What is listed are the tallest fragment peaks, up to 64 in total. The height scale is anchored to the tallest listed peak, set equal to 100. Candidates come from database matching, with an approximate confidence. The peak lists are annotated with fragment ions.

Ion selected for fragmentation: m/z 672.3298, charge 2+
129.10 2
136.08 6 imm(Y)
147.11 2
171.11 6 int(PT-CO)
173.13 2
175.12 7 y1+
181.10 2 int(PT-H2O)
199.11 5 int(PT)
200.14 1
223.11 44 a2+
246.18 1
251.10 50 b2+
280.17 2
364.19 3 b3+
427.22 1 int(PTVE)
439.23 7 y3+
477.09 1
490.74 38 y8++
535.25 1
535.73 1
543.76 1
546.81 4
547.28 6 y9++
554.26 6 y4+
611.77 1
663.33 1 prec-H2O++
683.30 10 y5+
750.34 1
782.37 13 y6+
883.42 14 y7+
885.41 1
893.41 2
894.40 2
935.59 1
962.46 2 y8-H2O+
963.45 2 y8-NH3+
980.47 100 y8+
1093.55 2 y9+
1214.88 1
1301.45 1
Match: SYIPTVEDTYR 99%
Elemental formula: C60H90N14O21
Matched intensity: 91%
Bond coverage: 8 of 10
Protein: GTP-binding protein Di-Ras2 (DIRAS2, Q96HU8)
Measured neutral mass: 1342.645 Da
Residues whose order the peaks leave open: S1-Y2, T9-Y10

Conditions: Biological source: Homo sapiens. Fragmentation = HCD.